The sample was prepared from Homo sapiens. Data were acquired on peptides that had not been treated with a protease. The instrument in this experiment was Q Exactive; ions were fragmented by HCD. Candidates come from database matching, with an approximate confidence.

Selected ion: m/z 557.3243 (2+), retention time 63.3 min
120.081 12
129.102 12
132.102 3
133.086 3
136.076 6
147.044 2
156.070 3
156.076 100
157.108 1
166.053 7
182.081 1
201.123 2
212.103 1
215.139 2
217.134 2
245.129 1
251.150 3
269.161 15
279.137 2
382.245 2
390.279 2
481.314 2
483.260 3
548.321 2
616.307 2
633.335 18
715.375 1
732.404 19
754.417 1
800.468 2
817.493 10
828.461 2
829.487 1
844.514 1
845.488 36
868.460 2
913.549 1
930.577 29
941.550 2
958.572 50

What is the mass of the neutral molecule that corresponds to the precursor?
The value is 1112.634 Da, the product of (m/z − 1.00728) and 2.

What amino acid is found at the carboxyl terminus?
Histidine (H)

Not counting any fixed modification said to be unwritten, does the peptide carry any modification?
No modifications to list.

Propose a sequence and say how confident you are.
RLFTDVLLH - 0.99

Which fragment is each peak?
156.076 y1, 269.161 y2, 382.245 y3, 481.314 y4, 633.335 b5, 732.404 b6, 845.488 b7, 958.572 b8, 251.150 y2-H2O, 616.307 b5-NH3, 715.375 b6-NH3, 828.461 b7-NH3, 941.550 b8-NH3, 817.493 a7, 930.577 a8, 548.321 precursor-H2O 2+, 120.081 imm F

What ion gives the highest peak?
That peak, m/z 156.076, is y1: the last residue (H), charge 1+.